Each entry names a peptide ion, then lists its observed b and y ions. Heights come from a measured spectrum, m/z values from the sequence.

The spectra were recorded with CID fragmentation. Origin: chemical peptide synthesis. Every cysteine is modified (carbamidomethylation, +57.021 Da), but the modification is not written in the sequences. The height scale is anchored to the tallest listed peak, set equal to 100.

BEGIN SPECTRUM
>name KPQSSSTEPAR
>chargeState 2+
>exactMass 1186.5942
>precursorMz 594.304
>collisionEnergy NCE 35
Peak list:
175.12,8.4 [y1]
226.15,16.2 [b2]
246.16,2.6 [y2]
287.15,2.8 [y5 2+]
308.16,1.6 [b6 2+]
343.21,9.4 [y3]
354.21,1.7 [b3]
374.19,5.3 [y7 2+]
423.20,2.6 [b8 2+]
441.25,2.8 [b4]
471.73,10.1 [b9 2+]
472.25,8.5 [y4]
481.73,8.7 [y9 2+]
507.25,5.3 [b10 2+]
528.28,16.4 [b5]
530.26,33.5 [y10 2+]
573.30,88.2 [y5]
615.31,5.2 [b6]
660.33,4.5 [y6]
716.36,6.1 [b7]
747.36,11.7 [y7]
834.40,28.8 [y8]
845.40,4.4 [b8]
942.45,7.2 [b9]
962.45,100.0 [y9]
1013.49,12.9 [b10]
1059.51,13.0 [y10]
END SPECTRUM

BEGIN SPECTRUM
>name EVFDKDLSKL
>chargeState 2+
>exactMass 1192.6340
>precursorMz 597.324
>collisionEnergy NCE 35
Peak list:
229.12,17.4 [b2]
260.20,18.2 [y2]
288.17,0.7 [y5 2+]
310.16,0.5 [b5 2+]
347.23,17.5 [y3]
352.22,8.3 [y6 2+]
376.19,2.3 [b3]
409.73,6.6 [y7 2+]
424.21,0.8 [b7 2+]
460.31,44.8 [y4]
483.27,92.6 [y8 2+]
491.21,11.7 [b4]
531.78,100.0 [b9 2+]
532.80,44.1 [y9 2+]
575.34,35.7 [y5]
619.31,11.2 [b5]
703.43,46.7 [y6]
734.34,37.8 [b6]
818.46,27.3 [y7]
847.42,13.7 [b7]
934.45,30.5 [b8]
965.53,56.7 [y8]
1062.55,7.1 [b9]
1064.60,1.2 [y9]
END SPECTRUM

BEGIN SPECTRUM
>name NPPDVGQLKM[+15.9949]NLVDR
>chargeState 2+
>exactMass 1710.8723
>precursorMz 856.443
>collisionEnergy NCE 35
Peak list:
290.15,1.8 [y2]
309.16,0.8 [b3]
389.21,4.4 [y3]
424.18,5.8 [b4]
446.24,1.1 [y7 2+]
475.26,0.8 [b9 2+]
502.30,2.9 [y4]
502.78,2.9 [y8 2+]
523.25,5.3 [b5]
548.78,1.1 [b10 2+]
566.81,0.2 [y9 2+]
580.27,1.9 [b6]
595.32,4.1 [y10 2+]
605.80,1.3 [b11 2+]
616.34,7.6 [y5]
644.86,30.8 [y11 2+]
662.34,1.6 [b12 2+]
702.37,3.1 [y12 2+]
708.33,3.8 [b7]
711.87,2.0 [b13 2+]
750.90,74.6 [y13 2+]
763.38,12.9 [y6]
769.39,2.3 [b14 2+]
799.42,100.0 [y14 2+]
821.42,8.1 [b8]
891.47,7.8 [y7]
949.51,4.4 [b9]
1004.56,6.9 [y8]
1096.55,2.7 [b10]
1132.61,3.8 [y9]
1189.64,19.6 [y10]
1210.59,2.2 [b11]
1288.70,17.2 [y11]
1323.67,3.6 [b12]
1403.73,9.2 [y12]
1422.74,1.2 [b13]
1500.78,14.7 [y13]
1537.77,12.4 [b14]
END SPECTRUM

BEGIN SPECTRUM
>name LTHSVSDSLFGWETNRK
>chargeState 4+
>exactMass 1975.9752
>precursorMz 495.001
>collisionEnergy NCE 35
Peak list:
147.11,0.1 [y1]
152.11,0.1 [y2 2+]
173.44,2.1 [y4 3+]
209.13,0.1 [y3 2+]
215.14,0.5 [b2]
216.45,0.3 [y5 3+]
220.12,0.3 [b4 2+]
259.66,1.0 [y4 2+]
269.65,2.9 [b5 2+]
278.48,0.3 [y6 3+]
297.49,0.2 [y7 3+]
303.21,0.5 [y2]
313.17,2.0 [b6 2+]
324.18,1.1 [y5 2+]
346.51,11.0 [y8 3+]
352.20,1.3 [b3]
370.68,8.6 [b7 2+]
384.20,4.8 [y9 3+]
413.22,4.0 [y10 3+]
414.20,5.7 [b8 2+]
417.22,4.7 [y6 2+]
417.26,4.7 [y3]
439.23,2.6 [b4]
445.73,31.2 [y7 2+]
470.74,11.4 [b9 2+]
480.57,8.5 [y12 3+]
513.59,1.3 [y13 3+]
518.30,2.3 [y4]
519.26,100.0 [y8 2+]
538.30,3.3 [b5]
542.60,0.3 [y14 3+]
544.27,2.0 [b10 2+]
572.79,1.2 [b11 2+]
575.80,12.2 [y9 2+]
588.29,2.7 [y15 3+]
610.96,2.4 [b16 3+]
619.32,38.7 [y10 2+]
621.97,5.1 [y16 3+]
625.33,8.7 [b6]
647.35,1.8 [y5]
676.83,20.9 [y11 2+]
720.35,21.3 [y12 2+]
730.35,0.3 [b13 2+]
740.36,4.3 [b7]
769.88,0.4 [y13 2+]
780.87,0.1 [b14 2+]
813.40,1.0 [y14 2+]
827.39,8.7 [b8]
833.43,0.3 [y6]
890.45,0.3 [y7]
932.45,0.1 [y16 2+]
940.47,2.8 [b9]
1037.52,0.1 [y8]
1087.54,0.1 [b10]
1144.56,0.1 [b11]
END SPECTRUM

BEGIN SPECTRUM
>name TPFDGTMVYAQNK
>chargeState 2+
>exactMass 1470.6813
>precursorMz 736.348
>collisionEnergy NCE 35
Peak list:
261.16,19.7 [y2]
346.18,12.3 [b3]
389.21,9.2 [y3]
427.22,1.4 [y7 2+]
460.25,38.0 [y4]
461.20,43.4 [b4]
506.25,0.9 [y9 2+]
518.22,6.7 [b5]
619.27,16.0 [b6]
623.31,100.0 [y5]
637.30,15.6 [y11 2+]
685.82,57.2 [y12 2+]
722.38,66.5 [y6]
750.31,5.3 [b7]
849.38,26.9 [b8]
853.42,64.1 [y7]
954.47,20.4 [y8]
1011.49,79.9 [y9]
1012.44,50.8 [b9]
1083.48,10.1 [b10]
1126.52,52.4 [y10]
1211.54,79.8 [b11]
1273.59,36.3 [y11]
1325.58,11.1 [b12]
1370.64,0.6 [y12]
END SPECTRUM

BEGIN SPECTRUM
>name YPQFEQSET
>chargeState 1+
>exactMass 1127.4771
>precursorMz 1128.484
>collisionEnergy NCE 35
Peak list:
389.18,4.5 [b3]
464.20,2.3 [y4]
536.25,16.5 [b4]
593.24,1.5 [y5]
665.29,40.1 [b5]
740.31,7.0 [y6]
793.35,57.5 [b6]
868.37,8.9 [y7]
880.38,29.0 [b7]
965.42,18.2 [y8]
1009.43,100.0 [b8]
END SPECTRUM

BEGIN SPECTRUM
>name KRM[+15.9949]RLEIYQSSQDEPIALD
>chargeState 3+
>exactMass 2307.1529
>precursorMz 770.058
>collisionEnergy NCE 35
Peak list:
247.13,2.5 [y2]
285.20,0.3 [b2]
318.17,2.7 [y3]
351.22,0.3 [b5 2+]
431.25,0.3 [y4]
432.24,0.1 [b3]
472.28,1.1 [b7 2+]
528.30,9.4 [y5]
553.81,1.9 [b8 2+]
588.34,0.8 [b4]
617.84,4.9 [b9 2+]
657.35,3.1 [y6]
661.36,2.8 [b10 2+]
701.42,0.6 [b5]
704.87,4.4 [b11 2+]
826.41,23.9 [b13 2+]
830.47,0.2 [b6]
890.94,46.9 [b14 2+]
900.43,0.6 [y8]
938.97,0.2 [y16 2+]
939.46,2.4 [b15 2+]
943.55,1.0 [b7]
987.46,2.2 [y9]
996.00,56.7 [b16 2+]
1012.49,0.2 [y17 2+]
1031.52,100.0 [b17 2+]
1074.49,0.7 [y10]
1088.06,5.3 [b18 2+]
1090.54,1.4 [y18 2+]
1106.61,0.5 [b8]
1202.55,0.2 [y11]
1365.62,0.1 [y12]
1408.74,0.1 [b11]
1478.70,0.1 [y13]
1536.80,0.1 [b12]
1607.74,0.1 [y14]
1720.83,0.1 [y15]
END SPECTRUM

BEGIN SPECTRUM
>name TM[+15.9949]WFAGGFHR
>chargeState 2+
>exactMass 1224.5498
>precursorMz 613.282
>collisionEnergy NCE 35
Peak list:
175.12,2.2 [y1]
249.09,20.4 [b2]
287.15,0.3 [y5 2+]
312.18,9.2 [y2]
322.67,0.5 [y6 2+]
396.20,1.9 [y7 2+]
435.17,19.7 [b3]
459.25,6.4 [y3]
489.24,24.1 [y8 2+]
516.27,12.1 [y4]
526.23,2.0 [b9 2+]
562.76,16.9 [y9 2+]
573.29,64.7 [y5]
582.24,24.0 [b4]
644.33,62.9 [y6]
653.28,8.8 [b5]
710.30,2.7 [b6]
767.32,2.7 [b7]
791.39,56.9 [y7]
914.39,4.0 [b8]
977.47,100.0 [y8]
1051.45,12.2 [b9]
1124.51,0.2 [y9]
END SPECTRUM

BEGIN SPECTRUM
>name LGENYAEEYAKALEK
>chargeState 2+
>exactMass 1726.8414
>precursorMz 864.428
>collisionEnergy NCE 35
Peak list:
276.16,5.7 [y2]
300.16,3.2 [b3]
389.24,13.3 [y3]
414.20,5.9 [b4]
460.28,27.1 [y4]
476.26,2.3 [y8 2+]
576.30,3.8 [y10 2+]
577.26,13.6 [b5]
588.37,26.0 [y5]
634.79,4.2 [b11 2+]
648.30,11.4 [b6]
657.83,14.6 [y11 2+]
659.41,24.7 [y6]
670.31,3.4 [b12 2+]
714.85,71.3 [y12 2+]
777.34,13.6 [b7]
779.38,31.2 [y13 2+]
791.38,14.3 [b14 2+]
807.89,53.0 [y14 2+]
822.47,64.6 [y7]
906.38,10.4 [b8]
951.51,60.3 [y8]
1069.45,14.3 [b9]
1080.56,61.7 [y9]
1140.48,15.3 [b10]
1151.59,100.0 [y10]
1268.58,10.7 [b11]
1314.66,30.0 [y11]
1339.62,19.3 [b12]
1428.70,5.1 [y12]
1452.70,29.0 [b13]
1557.74,1.4 [y13]
1581.74,24.4 [b14]
1614.76,1.3 [y14]
END SPECTRUM